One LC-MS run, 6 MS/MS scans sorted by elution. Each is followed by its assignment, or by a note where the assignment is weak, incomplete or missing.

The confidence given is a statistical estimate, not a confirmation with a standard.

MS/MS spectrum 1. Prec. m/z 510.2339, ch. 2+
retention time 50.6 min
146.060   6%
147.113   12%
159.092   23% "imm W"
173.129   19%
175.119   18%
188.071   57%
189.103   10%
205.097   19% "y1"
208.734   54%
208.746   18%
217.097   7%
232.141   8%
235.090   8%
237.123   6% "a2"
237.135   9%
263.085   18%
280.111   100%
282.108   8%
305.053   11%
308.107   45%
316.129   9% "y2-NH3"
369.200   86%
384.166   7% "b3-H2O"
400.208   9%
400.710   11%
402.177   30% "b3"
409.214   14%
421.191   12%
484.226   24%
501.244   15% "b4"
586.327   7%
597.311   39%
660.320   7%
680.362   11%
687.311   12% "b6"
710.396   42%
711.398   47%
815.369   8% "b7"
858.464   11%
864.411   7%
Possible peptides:
* TYHVGEQW | 0.70

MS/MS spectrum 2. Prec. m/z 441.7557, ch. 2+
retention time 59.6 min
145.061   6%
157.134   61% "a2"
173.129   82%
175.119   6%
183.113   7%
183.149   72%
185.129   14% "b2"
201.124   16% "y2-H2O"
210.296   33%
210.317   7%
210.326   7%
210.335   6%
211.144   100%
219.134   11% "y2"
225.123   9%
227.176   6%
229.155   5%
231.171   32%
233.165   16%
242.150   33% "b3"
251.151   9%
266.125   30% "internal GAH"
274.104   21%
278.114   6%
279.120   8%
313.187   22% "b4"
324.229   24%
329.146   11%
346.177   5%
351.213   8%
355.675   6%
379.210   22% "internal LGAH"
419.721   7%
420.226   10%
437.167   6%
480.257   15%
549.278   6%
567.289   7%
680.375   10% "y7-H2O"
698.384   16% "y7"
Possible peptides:
* ALGAHLTSI | 0.95
Protein's organism: Mus musculus

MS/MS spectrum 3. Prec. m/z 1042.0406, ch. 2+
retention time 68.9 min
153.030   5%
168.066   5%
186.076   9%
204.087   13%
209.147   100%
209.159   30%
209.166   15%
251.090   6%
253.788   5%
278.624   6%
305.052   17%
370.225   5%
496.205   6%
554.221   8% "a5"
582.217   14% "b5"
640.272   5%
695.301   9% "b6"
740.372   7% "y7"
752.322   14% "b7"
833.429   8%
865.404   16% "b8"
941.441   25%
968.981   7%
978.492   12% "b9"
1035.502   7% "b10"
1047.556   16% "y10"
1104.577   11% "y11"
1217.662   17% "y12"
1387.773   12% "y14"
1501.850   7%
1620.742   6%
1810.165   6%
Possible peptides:
* AEDEHLGILGPPIHANVGDK isolated at M+1 | 0.90
Protein's organism: Mus musculus

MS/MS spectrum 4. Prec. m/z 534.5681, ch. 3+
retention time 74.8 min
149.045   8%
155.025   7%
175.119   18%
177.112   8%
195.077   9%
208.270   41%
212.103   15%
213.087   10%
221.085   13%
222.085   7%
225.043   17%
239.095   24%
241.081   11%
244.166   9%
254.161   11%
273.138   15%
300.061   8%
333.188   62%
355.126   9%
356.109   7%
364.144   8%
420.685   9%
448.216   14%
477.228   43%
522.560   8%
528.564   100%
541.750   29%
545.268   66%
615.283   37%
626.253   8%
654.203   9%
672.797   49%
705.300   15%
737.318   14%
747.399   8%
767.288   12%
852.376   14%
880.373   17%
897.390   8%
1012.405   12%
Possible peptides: no confident match

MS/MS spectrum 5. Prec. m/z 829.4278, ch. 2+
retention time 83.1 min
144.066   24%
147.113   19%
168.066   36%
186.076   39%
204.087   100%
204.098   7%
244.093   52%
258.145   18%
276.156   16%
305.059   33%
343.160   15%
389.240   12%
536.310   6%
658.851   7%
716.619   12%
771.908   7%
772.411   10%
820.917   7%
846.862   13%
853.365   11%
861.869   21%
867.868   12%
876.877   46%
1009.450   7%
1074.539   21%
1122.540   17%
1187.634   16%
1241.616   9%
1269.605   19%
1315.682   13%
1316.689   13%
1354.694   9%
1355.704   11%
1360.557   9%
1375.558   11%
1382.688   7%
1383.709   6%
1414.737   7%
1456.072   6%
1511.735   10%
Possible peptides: no reliable match

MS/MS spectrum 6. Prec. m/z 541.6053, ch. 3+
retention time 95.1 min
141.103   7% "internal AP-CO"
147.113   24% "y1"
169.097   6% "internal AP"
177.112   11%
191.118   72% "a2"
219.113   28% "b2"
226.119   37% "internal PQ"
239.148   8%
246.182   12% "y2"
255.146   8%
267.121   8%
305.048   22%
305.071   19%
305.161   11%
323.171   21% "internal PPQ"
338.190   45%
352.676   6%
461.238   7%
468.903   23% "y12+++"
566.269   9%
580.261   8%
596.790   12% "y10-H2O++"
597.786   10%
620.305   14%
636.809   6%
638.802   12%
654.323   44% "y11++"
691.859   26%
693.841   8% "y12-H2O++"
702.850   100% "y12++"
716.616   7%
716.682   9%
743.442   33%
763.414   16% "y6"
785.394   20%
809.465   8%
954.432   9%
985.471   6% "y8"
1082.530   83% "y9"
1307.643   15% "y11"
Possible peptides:
* FAPPQPAEPWSFVK, carrying a sodium ion in place of a proton (+21.982 Da) at an undetermined site | 0.90

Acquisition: The sample was obtained from Mus musculus. Recorded for this sample: material: cerebrospinal fluid. Peptides were produced with trypsin as the protease. The spectra come from Q Exactive HF, and fragmentation was by HCD.